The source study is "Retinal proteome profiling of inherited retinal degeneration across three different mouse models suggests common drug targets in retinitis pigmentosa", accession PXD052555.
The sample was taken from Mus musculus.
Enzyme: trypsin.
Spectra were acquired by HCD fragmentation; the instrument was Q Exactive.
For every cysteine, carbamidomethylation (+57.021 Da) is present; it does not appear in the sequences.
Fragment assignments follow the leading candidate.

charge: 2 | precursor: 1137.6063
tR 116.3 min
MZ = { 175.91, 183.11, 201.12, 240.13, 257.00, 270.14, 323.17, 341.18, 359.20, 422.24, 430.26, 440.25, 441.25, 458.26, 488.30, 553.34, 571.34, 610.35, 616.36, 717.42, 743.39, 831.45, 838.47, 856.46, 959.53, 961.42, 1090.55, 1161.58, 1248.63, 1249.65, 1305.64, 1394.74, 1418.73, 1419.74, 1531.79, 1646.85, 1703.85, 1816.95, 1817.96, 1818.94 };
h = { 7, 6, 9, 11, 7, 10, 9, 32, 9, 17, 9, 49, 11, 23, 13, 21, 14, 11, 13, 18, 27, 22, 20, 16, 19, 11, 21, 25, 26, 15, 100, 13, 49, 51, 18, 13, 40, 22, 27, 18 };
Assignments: {"y4": 488.30, "y5 +Q": 616.36, "y6 +T": 717.42, "y7 +N": 831.45, "y8 +Q": 959.53, "y9 +M": 1090.55, "y10 +A": 1161.58, "y11 +S": 1248.63, "y12 +G": 1305.64, "y13 +L": 1418.73, "y14 +I": 1531.79, "y15 +D": 1646.85, "y16 +G": 1703.85, "y17 +L": 1816.95, "b4": 359.20, "b5 +V": 458.26, "b6 +L": 571.34, "b8 +GD": 743.39, "b9 +I": 856.46, "b3-18": 240.13, "b4-18": 341.18, "b5-18": 440.25, "b6-18": 553.34, "b7-18": 610.35, "b9-18": 838.47, "a5": 430.26, "int VT-18": 183.11, "int VT": 201.12, "y13 M+1": 1419.74, "y17 M+1": 1817.96}
Call: ASVTVLGDILGSAMQNTQDLLK [firm]
PTMs: none
Formula: C97H168N26O34S
Calculated mass: 2273.1937 Da
Matched intensity: 86%
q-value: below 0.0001
Organism: Mus musculus